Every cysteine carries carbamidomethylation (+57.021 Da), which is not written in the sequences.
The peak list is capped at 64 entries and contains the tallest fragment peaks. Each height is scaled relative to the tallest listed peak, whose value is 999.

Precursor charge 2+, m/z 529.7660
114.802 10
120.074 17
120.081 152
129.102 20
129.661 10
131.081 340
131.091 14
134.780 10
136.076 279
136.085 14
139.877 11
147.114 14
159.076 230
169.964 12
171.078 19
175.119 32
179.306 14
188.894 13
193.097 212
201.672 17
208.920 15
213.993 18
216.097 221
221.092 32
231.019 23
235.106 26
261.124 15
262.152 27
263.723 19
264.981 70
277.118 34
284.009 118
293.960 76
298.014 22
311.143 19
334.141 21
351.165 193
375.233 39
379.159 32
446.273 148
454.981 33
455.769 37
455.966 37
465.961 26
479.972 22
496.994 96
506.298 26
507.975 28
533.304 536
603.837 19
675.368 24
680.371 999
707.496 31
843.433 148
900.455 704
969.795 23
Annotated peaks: 175.12 (y1 +R); 262.15 (y2 +S); 375.23 (y3 +L); 446.27 (y4 +A); 533.30 (y5 +S); 680.37 (y6 +F); 843.43 (y7 +Y); 900.46 (y8 +G); 159.08 (b2 +SA); 216.10 (b3 +G); 379.16 (b4 +Y); 131.08 (a2); 351.17 (a4); 193.10 (int(GY-CO)); 221.09 (int(GY)); 235.11 (int(FS)); 120.08 (immonium F); 136.08 (immonium Y)
Suggested sequence: SAGYFSALSR
Probability: 99%
Mods: none
Chemical formula: C47H71N13O15
Backbone bonds with an ion: 8 of 9
Protein's organism: Homo sapiens
Precursor neutral mass: 1057.517 Da
Order not fixed by the main ion series: S1-A2

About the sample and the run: The sample was prepared from Homo sapiens. The experiment used HCD for fragmentation.